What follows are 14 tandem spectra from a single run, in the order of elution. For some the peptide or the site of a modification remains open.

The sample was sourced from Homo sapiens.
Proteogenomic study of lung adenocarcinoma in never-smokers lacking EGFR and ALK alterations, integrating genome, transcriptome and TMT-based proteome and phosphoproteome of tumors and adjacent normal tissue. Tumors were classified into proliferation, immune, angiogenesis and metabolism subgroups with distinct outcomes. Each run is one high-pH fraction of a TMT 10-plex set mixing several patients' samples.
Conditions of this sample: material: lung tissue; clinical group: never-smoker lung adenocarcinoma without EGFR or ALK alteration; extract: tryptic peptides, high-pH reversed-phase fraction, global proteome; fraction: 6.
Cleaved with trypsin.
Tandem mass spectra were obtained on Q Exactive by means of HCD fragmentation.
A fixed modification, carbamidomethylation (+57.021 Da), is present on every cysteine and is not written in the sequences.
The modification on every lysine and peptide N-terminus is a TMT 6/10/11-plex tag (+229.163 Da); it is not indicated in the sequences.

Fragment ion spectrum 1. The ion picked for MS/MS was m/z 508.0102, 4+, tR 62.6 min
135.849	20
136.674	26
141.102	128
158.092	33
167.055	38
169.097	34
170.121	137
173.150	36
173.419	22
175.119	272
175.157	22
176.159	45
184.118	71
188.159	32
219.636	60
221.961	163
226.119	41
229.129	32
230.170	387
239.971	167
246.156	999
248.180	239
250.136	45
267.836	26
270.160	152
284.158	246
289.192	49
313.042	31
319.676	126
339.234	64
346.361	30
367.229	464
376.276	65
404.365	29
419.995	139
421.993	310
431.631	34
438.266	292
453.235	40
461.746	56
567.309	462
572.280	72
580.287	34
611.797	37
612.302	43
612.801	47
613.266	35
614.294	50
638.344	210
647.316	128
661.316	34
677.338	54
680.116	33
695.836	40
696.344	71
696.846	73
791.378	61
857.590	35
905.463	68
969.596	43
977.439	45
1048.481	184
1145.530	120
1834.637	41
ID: HAEAPAGENPPRGPGDAR isolated at M+1
Probability correct: 99%
Modifications: only the fixed ones
Precursor neutral mass: 2028.012 Da (M+1 peak)
Peak assignments:
- y2, 246.16
- b1, 367.23
- b3, 567.31
- tag ion, 230.17
- b2, 438.27
- y1, 175.12
- b3++, 284.16
- b4, 638.34
- AP-CO internal, 141.10
- y13++, 647.32
- b4++, 319.68
- y6, 572.28
- b1++, 184.12
- y9-NH3, 905.46
- a1, 339.23
- b2++, 219.64
- y9++, 461.75
- y12++ 13C2, 612.80
- y12++ 13C, 612.30
- PAG internal, 226.12
- y9-NH3++, 453.24
- y14++, 695.84
- y12++, 611.80
- AP internal, 169.10
- y1-NH3, 158.09
- y2-NH3, 229.13

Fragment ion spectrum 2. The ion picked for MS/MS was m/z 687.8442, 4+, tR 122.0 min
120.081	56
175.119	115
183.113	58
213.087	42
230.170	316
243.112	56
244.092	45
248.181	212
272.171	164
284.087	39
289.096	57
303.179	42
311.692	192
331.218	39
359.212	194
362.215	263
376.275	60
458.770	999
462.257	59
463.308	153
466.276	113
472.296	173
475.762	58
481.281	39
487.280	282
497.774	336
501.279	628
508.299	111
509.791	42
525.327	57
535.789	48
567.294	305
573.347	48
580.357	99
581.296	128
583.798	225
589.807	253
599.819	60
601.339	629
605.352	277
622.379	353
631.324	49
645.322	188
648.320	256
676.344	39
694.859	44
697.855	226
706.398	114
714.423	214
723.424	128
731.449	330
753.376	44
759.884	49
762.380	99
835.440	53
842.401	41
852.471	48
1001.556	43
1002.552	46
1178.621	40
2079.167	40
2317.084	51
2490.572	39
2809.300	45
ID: ELELM(ox)FGCQVEGDAAETPPRPR isolated at M+1
Probability correct: 75%
Lower-ranked matches: ELELM(ox)FGCQ(deam)VEGDAAETPPRPR, 15%
Precursor neutral mass: 2747.348 Da (M+1 peak)
Peak assignments (best match):
- b3, 601.34
- y5, 622.38
- y9++, 497.77
- tag ion, 230.17
- y5-NH3, 605.35
- y6++, 362.22
- y12++, 648.32
- y13++, 697.86
- y11++, 583.80
- b4, 714.42
- b1, 359.21
- y5++, 311.69
- b2, 472.30
- y2, 272.17
- y6, 723.42
- y1, 175.12
- y6-NH3, 706.40
- y4-NH3, 508.30
- y8++, 462.26
- y4, 525.33
- CQ internal, 289.10
- immonium F, 120.08
- y7-NH3, 835.44
- y7, 852.47
- a3, 573.35
- b7-CH4SO 13C, 1002.55
- GDA internal, 244.09
- y14-NH3++, 753.38
- b7-CH4SO, 1001.56
- y5-NH3++, 303.18
- a1, 331.22

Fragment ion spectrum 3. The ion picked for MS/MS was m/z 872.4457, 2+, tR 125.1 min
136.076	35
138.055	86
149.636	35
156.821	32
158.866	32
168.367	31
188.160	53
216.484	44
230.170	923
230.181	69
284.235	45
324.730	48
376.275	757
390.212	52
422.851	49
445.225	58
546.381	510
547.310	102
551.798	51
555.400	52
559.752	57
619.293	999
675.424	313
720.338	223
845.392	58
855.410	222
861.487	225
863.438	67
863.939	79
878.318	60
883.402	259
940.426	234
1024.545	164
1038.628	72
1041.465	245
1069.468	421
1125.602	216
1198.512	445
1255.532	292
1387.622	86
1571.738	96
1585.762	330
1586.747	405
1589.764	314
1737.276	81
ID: Q(-nh3)YDTYGEEGLK
Probability correct: 70%
Precursor neutral mass: 1742.877 Da
Peak assignments:
- b3, 619.29
- tag ion, 230.17
- y1, 376.28
- y3, 546.38
- b8, 1198.51
- b7, 1069.47
- y4, 675.42
- b9, 1255.53
- b5, 883.40
- b6, 940.43
- y6, 861.49
- b4, 720.34
- a5, 855.41
- y8, 1125.60
- y7, 1024.55
- precursor-NH3++, 863.94
- precursor-H2O++, 863.44
- immonium Y, 136.08

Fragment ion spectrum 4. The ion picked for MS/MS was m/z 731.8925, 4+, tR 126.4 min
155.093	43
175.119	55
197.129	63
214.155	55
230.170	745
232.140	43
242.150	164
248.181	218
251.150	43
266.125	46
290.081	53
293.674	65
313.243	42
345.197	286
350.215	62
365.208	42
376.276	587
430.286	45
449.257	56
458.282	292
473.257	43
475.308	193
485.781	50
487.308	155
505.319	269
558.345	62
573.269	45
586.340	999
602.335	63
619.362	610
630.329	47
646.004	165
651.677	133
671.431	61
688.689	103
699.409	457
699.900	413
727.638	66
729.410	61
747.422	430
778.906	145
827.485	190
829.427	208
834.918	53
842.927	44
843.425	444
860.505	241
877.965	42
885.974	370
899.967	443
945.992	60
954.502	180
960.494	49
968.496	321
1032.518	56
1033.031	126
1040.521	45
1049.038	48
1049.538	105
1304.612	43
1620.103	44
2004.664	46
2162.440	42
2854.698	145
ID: DLQLQCEANVRELHQLQNEK isolated at M+1
Probability correct: 99%
Modifications: only the fixed ones
Precursor neutral mass: 2923.541 Da (M+1 peak)
Peak assignments:
- b3, 586.34
- tag ion, 230.17
- y3, 619.36
- y1, 376.28
- b12++, 843.43
- b13++, 899.97
- y4, 747.42
- b14++, 968.50
- b2, 458.28
- b1, 345.20
- y2, 505.32
- y5, 860.51
- b5, 827.49
- b14+++, 646.00
- LQ internal, 242.15
- y2-H2O, 487.31
- b11++, 778.91
- y15++ 13C, 1049.54
- b15+++, 688.69
- y3-NH3, 602.34
- a3, 558.35
- y4-H2O, 729.41
- LQ-CO internal, 214.16
- CE internal, 290.08
- b12-NH3++, 834.92
- y6-H2O++, 485.78
- y15++, 1049.04
- HQ internal, 266.13
- y15-NH3++, 1040.52
- a2, 430.29
- LH internal, 251.15
- y4-H2O++, 365.21

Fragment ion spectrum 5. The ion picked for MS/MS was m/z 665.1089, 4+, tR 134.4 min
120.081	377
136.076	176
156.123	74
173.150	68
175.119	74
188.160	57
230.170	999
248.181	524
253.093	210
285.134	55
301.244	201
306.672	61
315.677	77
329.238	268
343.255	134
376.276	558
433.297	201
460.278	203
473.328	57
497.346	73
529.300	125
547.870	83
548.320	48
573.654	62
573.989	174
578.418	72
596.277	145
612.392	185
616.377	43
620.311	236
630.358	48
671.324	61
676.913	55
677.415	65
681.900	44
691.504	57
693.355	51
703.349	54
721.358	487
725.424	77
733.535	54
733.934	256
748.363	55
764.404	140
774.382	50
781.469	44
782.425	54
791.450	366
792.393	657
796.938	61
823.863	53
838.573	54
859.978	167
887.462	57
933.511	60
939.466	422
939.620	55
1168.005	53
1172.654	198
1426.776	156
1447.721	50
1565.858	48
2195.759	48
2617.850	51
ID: VMCTAFHDNEETFLKK
Probability correct: 99%
Modifications: only the fixed ones
Precursor neutral mass: 2656.406 Da
Peptide ends: one end was not made by the enzyme
Peak assignments:
- tag ion, 230.17
- b5, 792.39
- y1, 376.28
- b4, 721.36
- b6, 939.47
- immonium F, 120.08
- y9++, 791.45
- b1, 329.24
- y8++, 733.93
- b3, 620.31
- HD internal, 253.09
- b2, 460.28
- a1, 301.24
- y6++, 612.39
- y10++, 859.98
- b8++, 596.28
- a5, 764.40
- y5++, 547.87
- y8-NH3++, 725.42
- y4++, 497.35
- y7++ 13C, 677.42
- y10+++, 573.65
- y11++, 933.51
- FH internal, 285.13
- y7++, 676.91
- b4-H2O, 703.35
- y2, 733.54
- b12-H2O++, 823.86
- b5-H2O, 774.38

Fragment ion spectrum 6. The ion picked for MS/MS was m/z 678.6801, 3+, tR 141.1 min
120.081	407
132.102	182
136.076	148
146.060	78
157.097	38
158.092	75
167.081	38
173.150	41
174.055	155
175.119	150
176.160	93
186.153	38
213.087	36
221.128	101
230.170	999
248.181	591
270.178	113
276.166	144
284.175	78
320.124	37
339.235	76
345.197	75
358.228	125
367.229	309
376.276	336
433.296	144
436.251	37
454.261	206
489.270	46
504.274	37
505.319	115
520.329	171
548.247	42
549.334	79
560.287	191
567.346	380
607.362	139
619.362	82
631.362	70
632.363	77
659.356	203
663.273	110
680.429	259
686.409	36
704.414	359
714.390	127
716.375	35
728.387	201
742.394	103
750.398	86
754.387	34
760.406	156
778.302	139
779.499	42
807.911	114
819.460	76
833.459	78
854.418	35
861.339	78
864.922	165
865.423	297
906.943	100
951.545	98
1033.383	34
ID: HSLLVGDFREDDDTAL isolated at M+2
Probability correct: 99%
Modifications: only the fixed ones
Precursor neutral mass: 2033.018 Da (M+2 peak)
Peak assignments:
- tag ion, 230.17
- immonium F, 120.08
- b3, 567.35
- b1, 367.23
- b13++ 13C, 865.42
- b4, 680.43
- b2, 454.26
- y1, 132.10
- b13++, 864.92
- b7, 951.55
- b3-H2O, 549.33
- b3++, 284.18
- a1, 339.24
- b5, 779.50
- DFRE internal, 548.25
- GDF internal, 320.12
- b2-H2O, 436.25

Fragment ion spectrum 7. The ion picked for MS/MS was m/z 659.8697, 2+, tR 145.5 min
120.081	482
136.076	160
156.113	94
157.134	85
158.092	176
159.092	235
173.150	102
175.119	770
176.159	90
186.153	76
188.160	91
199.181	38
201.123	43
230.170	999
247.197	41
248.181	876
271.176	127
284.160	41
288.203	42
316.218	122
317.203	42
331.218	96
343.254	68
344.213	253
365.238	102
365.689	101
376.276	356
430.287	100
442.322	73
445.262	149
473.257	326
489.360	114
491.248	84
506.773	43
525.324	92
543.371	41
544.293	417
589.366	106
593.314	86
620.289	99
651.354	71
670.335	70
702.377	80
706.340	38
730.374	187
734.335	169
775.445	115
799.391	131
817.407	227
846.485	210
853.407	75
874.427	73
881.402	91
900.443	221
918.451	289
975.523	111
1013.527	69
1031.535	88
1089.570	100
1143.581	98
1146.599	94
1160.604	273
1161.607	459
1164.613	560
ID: NEAWSTLLR
Probability correct: 99%
Modifications: only the fixed ones
Precursor neutral mass: 1317.725 Da
Peptide ends: one end was not made by the enzyme
Peak assignments:
- tag ion, 230.17
- y1, 175.12
- b3, 544.29
- b2, 473.26
- b6, 918.45
- b1, 344.21
- immonium W, 159.09
- b5, 817.41
- b6-H2O, 900.44
- y7, 846.49
- b4, 730.37
- y1-NH3, 158.09
- a2, 445.26
- b5-H2O, 799.39
- y2-NH3, 271.18
- a1, 316.22
- y6, 775.45
- y8, 975.52
- y5, 589.37
- b7, 1031.54
- a4, 702.38
- precursor-NH3++, 651.35
- b7-H2O, 1013.53
- y2, 288.20

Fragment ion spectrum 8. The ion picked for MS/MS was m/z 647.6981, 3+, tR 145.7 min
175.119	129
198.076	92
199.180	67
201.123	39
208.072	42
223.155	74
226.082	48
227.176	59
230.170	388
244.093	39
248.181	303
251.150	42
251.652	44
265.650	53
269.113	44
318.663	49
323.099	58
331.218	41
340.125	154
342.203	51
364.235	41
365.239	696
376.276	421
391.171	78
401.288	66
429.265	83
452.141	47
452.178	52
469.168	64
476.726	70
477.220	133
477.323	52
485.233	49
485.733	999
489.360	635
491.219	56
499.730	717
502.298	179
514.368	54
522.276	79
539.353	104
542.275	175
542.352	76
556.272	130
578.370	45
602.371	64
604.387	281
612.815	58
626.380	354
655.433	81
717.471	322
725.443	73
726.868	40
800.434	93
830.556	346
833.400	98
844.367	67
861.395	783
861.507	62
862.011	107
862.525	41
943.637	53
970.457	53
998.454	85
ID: QN(-nh3)NEYHILLDIK
Probability correct: 25%
Lower-ranked matches: QNN(-nh3)EYHILLDIK, 25%; Q(-nh3)NNEYHILLDIK, 20%
Precursor neutral mass: 1940.072 Da
Peak assignments (best match):
- b5, 861.40
- b6++, 499.73
- y2, 489.36
- y1, 376.28
- tag ion, 230.17
- y5, 830.56
- y4, 717.47
- y3, 604.39
- b7++, 556.27
- a5, 833.40
- b6, 998.45
- HI-CO internal, 223.16
- b5-NH3, 844.37
- IL-CO internal, 199.18
- IL internal, 227.18
- b8++, 612.82
- b6-NH3++, 491.22
- y6, 943.64
- a6, 970.46
- LLD internal, 342.20
- NE-H2O internal, 226.08
- HI internal, 251.15
- HIL internal, 364.24
- b10++, 726.87
- NE internal, 244.09

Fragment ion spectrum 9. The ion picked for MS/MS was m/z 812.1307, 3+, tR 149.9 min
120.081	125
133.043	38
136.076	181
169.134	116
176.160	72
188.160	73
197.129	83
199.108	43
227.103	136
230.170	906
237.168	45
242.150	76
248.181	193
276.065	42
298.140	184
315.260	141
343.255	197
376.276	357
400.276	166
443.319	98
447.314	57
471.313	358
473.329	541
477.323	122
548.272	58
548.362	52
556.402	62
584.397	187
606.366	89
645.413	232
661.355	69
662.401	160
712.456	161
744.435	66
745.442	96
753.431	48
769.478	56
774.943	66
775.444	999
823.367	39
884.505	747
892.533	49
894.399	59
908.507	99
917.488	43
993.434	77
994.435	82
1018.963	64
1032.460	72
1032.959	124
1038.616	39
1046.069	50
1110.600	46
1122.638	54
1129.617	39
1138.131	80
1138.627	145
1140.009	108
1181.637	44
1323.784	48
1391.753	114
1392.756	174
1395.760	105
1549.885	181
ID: LGALQGDPEALTLYRETK isolated at M+1
Probability correct: 99%
Modifications: only the fixed ones
Precursor neutral mass: 2433.370 Da (M+1 peak)
Peak assignments:
- y11++, 775.44
- tag ion, 230.17
- b7, 884.51
- b3, 471.31
- y1, 376.28
- b1, 343.26
- b4, 584.40
- PEA internal, 298.14
- y11, 1549.89
- immonium Y, 136.08
- b2, 400.28
- b5, 712.46
- y9++, 662.40
- a1, 315.26
- PE internal, 227.10
- y2, 477.32
- b12, 1395.76
- y5-NH3, 908.51
- a3, 443.32
- y4-NH3, 745.44
- y3, 606.37
- LQ internal, 242.15
- a4, 556.40
- b6, 769.48
- y7-NH3, 1122.64
- y17++, 1046.07
- y9, 1323.78
- b9, 1110.60
- b10, 1181.64
- PE-CO internal, 199.11
- y6, 1038.62

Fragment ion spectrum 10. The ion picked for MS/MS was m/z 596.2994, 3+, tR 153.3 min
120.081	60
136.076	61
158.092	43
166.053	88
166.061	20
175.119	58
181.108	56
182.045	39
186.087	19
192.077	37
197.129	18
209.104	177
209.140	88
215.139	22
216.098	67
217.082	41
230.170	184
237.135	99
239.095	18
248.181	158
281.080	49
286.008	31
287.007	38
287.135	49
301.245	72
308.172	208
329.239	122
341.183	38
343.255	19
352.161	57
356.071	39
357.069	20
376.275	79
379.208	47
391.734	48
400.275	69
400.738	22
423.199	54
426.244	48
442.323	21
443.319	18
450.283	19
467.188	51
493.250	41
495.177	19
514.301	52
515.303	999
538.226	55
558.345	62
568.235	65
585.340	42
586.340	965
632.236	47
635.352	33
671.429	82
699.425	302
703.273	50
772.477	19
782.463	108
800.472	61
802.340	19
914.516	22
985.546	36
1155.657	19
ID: VADALTNAVAHVDDM(ox)
Probability correct: 99%
Modifications: oxidation on M15
Precursor neutral mass: 1785.876 Da
Peptide ends: one end was not made by the enzyme
Peak assignments:
- b3, 515.30
- b4, 586.34
- b5, 699.43
- VAH internal, 308.17
- tag ion, 230.17
- AH internal, 209.10
- b1, 329.24
- b6-H2O, 782.46
- HV internal, 237.14
- HV-CO internal, 209.14
- y1, 166.05
- a5, 671.43
- a1, 301.25
- b2, 400.28
- TN internal, 216.10
- y5-CH4SO, 568.24
- a4, 558.35
- b6, 800.47
- HVD internal, 352.16
- AH-CO internal, 181.11
- AHVD internal, 423.20
- HVDD internal, 467.19
- y6, 703.27
- TNA internal, 287.14
- y2, 281.08
- y5, 632.24
- AVAH internal, 379.21
- NA-CO internal, 158.09
- y2-CH4SO, 217.08
- b8, 985.55
- b7, 914.52
- LT internal, 215.14
- y7, 802.34
- NA internal, 186.09
- y4, 495.18
- b10, 1155.66
- a6, 772.48
- LT-H2O internal, 197.13

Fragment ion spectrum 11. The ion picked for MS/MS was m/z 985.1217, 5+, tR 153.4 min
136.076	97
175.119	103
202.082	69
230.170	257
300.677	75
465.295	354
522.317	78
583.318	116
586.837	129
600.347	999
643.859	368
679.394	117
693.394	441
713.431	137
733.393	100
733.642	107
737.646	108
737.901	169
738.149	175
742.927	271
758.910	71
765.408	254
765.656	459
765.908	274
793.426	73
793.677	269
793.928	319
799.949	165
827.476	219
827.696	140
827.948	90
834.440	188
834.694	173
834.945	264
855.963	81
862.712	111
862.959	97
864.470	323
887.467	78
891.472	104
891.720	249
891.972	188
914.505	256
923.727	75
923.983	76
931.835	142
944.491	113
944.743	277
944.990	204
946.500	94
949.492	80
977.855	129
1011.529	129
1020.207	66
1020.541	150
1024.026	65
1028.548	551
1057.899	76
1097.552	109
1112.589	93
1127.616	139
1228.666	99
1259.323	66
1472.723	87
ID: QVKDNENVVNEYSSELEKHQLYIDETVNSNIPTNLR isolated at M+2
Probability correct: 98%
Modifications: only the fixed ones
Precursor neutral mass: 4920.572 Da (M+2 peak)
Peak assignments:
- y5, 600.35
- y9, 1028.55
- b8++, 693.39
- b7++, 643.86
- b4++, 465.30
- b11++, 864.47
- b9++, 742.93
- tag ion, 230.17
- y8, 914.51
- y7, 827.48
- b10++, 799.95
- b20+++ 13C, 1020.54
- b18+++, 931.84
- y10, 1127.62
- y6, 713.43
- b6++, 586.84
- y9-NH3, 1011.53
- y5-NH3, 583.32
- b15++, 1097.55
- y1, 175.12
- y11, 1228.67
- immonium Y, 136.08
- y13, 1472.72
- b11-NH3++, 855.96
- b5++, 522.32
- b21+++, 1057.90
- y5++, 300.68
- NS internal, 202.08
- b20+++, 1020.21
- b14-H2O++, 1024.03

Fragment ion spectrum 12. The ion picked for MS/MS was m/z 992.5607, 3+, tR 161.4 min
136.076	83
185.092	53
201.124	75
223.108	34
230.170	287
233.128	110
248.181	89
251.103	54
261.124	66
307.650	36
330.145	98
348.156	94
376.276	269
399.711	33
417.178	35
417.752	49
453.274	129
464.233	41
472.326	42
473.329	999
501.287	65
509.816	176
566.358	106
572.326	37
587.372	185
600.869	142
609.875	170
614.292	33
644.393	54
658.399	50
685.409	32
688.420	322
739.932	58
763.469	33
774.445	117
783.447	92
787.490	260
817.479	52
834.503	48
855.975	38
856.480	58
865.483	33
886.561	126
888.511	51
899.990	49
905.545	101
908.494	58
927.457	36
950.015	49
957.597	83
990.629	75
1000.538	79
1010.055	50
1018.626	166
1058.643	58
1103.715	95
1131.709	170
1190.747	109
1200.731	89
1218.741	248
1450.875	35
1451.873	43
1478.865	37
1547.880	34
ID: RYTIAALLSPYSYSTTAVVTNPK isolated at M+1
Probability correct: 99%
Modifications: only the fixed ones
Precursor neutral mass: 2974.660 Da (M+1 peak)
Peak assignments:
- y2, 473.33
- y4, 688.42
- tag ion, 230.17
- y1, 376.28
- y5, 787.49
- b9, 1218.74
- y3, 587.37
- b7++, 509.82
- b8, 1131.71
- b9++, 609.88
- b7, 1018.63
- b9-H2O++, 600.87
- b6++, 453.27
- y6, 886.56
- b12-H2O++, 774.45
- PY-CO internal, 233.13
- a9, 1190.75
- b8++, 566.36
- b6, 905.55
- SPY-H2O internal, 330.15
- a8, 1103.72
- SPY internal, 348.16
- b12++, 783.45
- b9-H2O, 1200.73
- immonium Y, 136.08
- y7, 957.60
- b16-H2O++, 1000.54
- a7, 990.63
- LS internal, 201.12
- PY internal, 261.12
- b13-H2O++ 13C, 856.48
- y8, 1058.64
- b11++, 739.93
- b14++, 908.49
- YS internal, 251.10
- SP internal, 185.09
- b5-NH3, 817.48
- b6-NH3, 888.51
- b10++, 658.40
- b15-H2O++, 950.02
- b5++, 417.75
- b14-NH3++, 899.99
- b5, 834.50
- b13-H2O++, 855.98
- b11, 1478.87
- YS-CO internal, 223.11
- b12-H2O, 1547.88
- b4, 763.47

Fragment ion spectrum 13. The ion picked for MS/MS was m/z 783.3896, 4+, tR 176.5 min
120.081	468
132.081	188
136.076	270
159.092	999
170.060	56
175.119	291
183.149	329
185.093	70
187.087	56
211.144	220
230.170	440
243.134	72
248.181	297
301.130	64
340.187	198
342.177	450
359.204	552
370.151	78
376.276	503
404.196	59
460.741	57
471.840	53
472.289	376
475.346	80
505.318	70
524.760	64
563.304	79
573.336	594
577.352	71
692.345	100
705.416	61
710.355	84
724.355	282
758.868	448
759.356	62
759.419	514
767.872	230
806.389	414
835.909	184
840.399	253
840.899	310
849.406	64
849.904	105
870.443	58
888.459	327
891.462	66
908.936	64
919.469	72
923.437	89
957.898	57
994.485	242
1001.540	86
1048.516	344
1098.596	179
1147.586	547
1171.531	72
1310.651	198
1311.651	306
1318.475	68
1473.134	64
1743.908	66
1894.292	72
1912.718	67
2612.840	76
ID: FGEENIEVYHSYFWPLEWTIPSR isolated at M+2
Probability correct: 99%
Modifications: only the fixed ones
Precursor neutral mass: 3129.529 Da (M+2 peak)
Peak assignments:
- immonium W, 159.09
- y5, 573.34
- y3, 359.20
- b8, 1147.59
- y6, 759.42
- immonium F, 120.08
- y3-NH3, 342.18
- b11-H2O++, 758.87
- tag ion, 230.17
- b5, 806.39
- y4, 472.29
- b7, 1048.52
- PL-CO internal, 183.15
- y7, 888.46
- b12-NH3++, 840.90
- b9 13C, 1311.65
- y1, 175.12
- b10++, 724.36
- immonium Y, 136.08
- b12-H2O++, 840.40
- b11++, 767.87
- PL internal, 211.14
- b9, 1310.65
- PLE internal, 340.19
- y9, 1098.60
- b12++ 13C, 849.90
- b4, 692.35
- y8, 1001.54
- b3, 563.30
- IE internal, 243.13
- b6, 919.47
- PS internal, 185.09
- YH internal, 301.13
- b12++, 849.41
- b11-NH3++, 759.36
- y7-H2O, 870.44

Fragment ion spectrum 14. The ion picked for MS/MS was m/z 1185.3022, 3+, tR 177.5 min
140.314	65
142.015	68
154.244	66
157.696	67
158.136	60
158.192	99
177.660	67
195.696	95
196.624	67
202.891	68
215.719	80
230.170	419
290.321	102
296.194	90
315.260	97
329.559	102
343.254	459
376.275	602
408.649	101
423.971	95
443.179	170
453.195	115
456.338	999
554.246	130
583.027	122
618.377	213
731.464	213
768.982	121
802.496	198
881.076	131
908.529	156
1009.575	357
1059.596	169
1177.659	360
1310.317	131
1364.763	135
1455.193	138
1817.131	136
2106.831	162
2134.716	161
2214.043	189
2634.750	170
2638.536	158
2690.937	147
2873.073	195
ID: LIPPEETPAPETDINLEVSFAEQALNQK isolated at M+2
Probability correct: 85%
Modifications: only the fixed ones
Precursor neutral mass: 3552.885 Da (M+2 peak)
Peak assignments:
- b2, 456.34
- y1, 376.28
- b1, 343.25
- tag ion, 230.17
- b9, 1177.66
- b7, 1009.58
- y3, 618.38
- y4, 731.46
- y5, 802.50
- PETD internal, 443.18
- y7, 1059.60
- b6, 908.53
- PPEET internal, 554.25
- PPEE internal, 453.20
- a1, 315.26